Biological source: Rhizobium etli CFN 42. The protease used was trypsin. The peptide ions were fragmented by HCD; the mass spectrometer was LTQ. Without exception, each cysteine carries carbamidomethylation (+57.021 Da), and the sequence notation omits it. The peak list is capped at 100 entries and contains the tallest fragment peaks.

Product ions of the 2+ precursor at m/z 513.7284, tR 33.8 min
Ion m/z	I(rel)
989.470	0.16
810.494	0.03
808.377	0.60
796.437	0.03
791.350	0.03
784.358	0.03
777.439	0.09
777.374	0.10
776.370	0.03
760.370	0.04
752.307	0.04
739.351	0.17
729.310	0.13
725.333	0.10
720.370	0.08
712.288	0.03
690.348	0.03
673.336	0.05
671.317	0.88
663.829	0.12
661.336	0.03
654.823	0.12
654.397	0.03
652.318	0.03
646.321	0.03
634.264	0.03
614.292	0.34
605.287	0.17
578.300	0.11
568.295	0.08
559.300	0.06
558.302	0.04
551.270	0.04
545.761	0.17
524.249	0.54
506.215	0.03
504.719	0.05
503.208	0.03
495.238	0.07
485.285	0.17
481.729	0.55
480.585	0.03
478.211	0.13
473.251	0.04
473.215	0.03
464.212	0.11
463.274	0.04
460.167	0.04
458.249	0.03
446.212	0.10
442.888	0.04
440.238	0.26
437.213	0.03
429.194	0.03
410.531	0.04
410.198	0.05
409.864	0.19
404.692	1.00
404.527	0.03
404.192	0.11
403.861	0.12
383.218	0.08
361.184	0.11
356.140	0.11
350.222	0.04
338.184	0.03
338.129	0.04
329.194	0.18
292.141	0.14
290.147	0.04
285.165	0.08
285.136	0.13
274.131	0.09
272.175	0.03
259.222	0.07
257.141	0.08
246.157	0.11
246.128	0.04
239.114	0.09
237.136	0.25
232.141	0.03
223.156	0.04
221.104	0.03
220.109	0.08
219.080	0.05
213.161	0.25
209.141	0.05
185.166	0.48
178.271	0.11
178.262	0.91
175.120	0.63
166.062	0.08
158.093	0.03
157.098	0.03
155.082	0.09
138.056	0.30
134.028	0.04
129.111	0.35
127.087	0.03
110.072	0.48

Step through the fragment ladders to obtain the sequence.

Precursor record: m/z 513.7284 | charge 2+ | neutral mass 1025.442 Da.

The y-ion series, read from the C-terminus, with a start of 19.018 (water plus a proton):
y1 175.120: +156.102 = R
y2 290.147: +115.027 = D
y3 361.184: +71.037 = A
y4 524.249: +163.065 = Y
y5 671.317: +147.068 = F
y6 808.377: +137.060 = H
What is left from the last y ion to MH+: 218.07 = perhaps A + M(+15.99), or M + S (order unknown)

b series read N-terminus first; origin at a proton (1.007):
b2 219.080: +218.073 = perhaps A + M(+15.99), or M + S (order unknown)
b3 356.140: +137.060 = H
b4 503.208: +147.068 = F

Putting the steps together: [218.073 Da]HFYADR. This is not a full sequence.

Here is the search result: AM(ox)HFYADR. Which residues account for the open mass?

- AM(ox): calculated 218.073, observed 218.073
Peptide mass: 1025.439 Da (calculated).

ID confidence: 0.99
Annotation: 175.12 -> y1, 290.15 -> y2, 361.18 -> y3, 524.25 -> y4, 671.32 -> y5, 808.38 -> y6, 404.69 -> y6 2+, 478.21 -> y7 2+, 219.08 -> b2, 356.14 -> b3, 503.21 -> b4, 158.09 -> y1-NH3, 791.35 -> y6-NH3, 446.21 -> y7-CH4SO 2+, 155.08 -> b2-CH4SO, 292.14 -> b3-CH4SO, 338.13 -> b3-H2O, 481.73 -> precursor-CH4SO 2+, 504.72 -> precursor-H2O 2+, 110.07 -> immonium H